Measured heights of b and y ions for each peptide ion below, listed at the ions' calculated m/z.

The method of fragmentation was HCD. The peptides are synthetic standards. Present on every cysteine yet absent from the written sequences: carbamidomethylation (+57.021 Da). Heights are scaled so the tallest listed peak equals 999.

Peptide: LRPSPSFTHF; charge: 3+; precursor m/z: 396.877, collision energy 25
166.086 90 y1
227.642 60 b4++
270.192 160 b2
276.134 40 y4++
276.169 150 b5++
303.145 320 y2
319.685 50 b6++
367.245 30 b3
368.177 170 y6++
404.193 220 y3
454.277 999 b4
460.219 10 y8++
512.272 20 b9++
538.270 20 y9++
551.261 250 y4
638.293 230 y5
735.346 40 y6

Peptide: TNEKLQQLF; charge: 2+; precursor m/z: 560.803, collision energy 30
166.086 899 y1
216.098 519 b2
279.170 529 y2
345.140 190 b3
357.693 200 b6++
421.722 440 b7++
478.264 160 b8++
586.320 240 b5
714.378 430 b6
776.466 100 y6
842.437 999 b7
905.509 240 y7
955.521 170 b8

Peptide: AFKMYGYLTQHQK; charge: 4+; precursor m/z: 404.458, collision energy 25
147.113 193 y1
219.113 175 b2
270.648 53 y4++
275.171 140 y2
306.500 70 y7+++
321.172 263 y5++
347.208 70 b3
377.714 596 y6++
379.861 35 y9+++
412.230 333 y3
431.202 18 b7++
459.246 263 y7++
466.240 491 y11+++
478.248 193 b4
487.756 614 y8++
515.262 999 y12+++
538.268 35 b9++
540.289 228 y4
569.288 438 y9++
634.808 701 y10++
641.337 911 y5
698.333 105 b6
698.856 175 y11++
754.421 333 y6
861.396 53 b7
917.484 53 y7
974.505 175 y8
1137.569 35 y9

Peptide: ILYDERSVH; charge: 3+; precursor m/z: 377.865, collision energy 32
156.077 999 y1
227.175 40 b2
249.643 40 y4++
255.145 40 y2
314.164 330 y5++
342.177 50 y3
371.678 90 y6++
453.209 250 y7++
498.278 80 y4
509.751 90 y8++
627.321 350 y5
742.348 669 y6
905.411 350 y7

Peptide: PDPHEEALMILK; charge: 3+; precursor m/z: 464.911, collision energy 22
147.113 90 y1
213.087 340 b2
224.103 60 b4++
260.197 60 y2
288.624 100 b5++
353.146 150 b6++
373.281 50 y3
388.664 120 b7++
445.206 60 b8++
447.199 100 b4
473.768 30 y8++
504.321 110 y4
510.726 130 b9++
542.297 100 y9++
567.268 70 b10++
590.823 999 y10++
617.405 80 y5
648.337 160 y11++
688.443 110 y6
776.321 30 b7
817.485 70 y7
889.405 30 b8
946.528 50 y8
1020.445 70 b9
1133.530 30 b10

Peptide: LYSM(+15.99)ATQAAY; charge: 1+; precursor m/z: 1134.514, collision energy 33
182.081 193 y1
253.118 180 y2
277.155 590 b2
364.187 999 b3
511.222 662 b4
582.259 975 b5
683.307 710 b6
811.365 530 b7
882.403 770 b8

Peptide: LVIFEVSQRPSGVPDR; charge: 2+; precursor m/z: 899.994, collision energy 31
175.119 999 y1
213.160 390 b2
326.244 110 b3
387.199 260 y3
506.270 50 y9++
543.289 70 y5
549.786 50 y10++
599.320 450 y11++
602.355 120 b5
701.423 80 b6
727.373 460 y7
737.376 140 y13++
793.918 160 y14++
843.452 60 y15++
1072.615 200 b9
1412.790 270 b13
1624.869 989 b15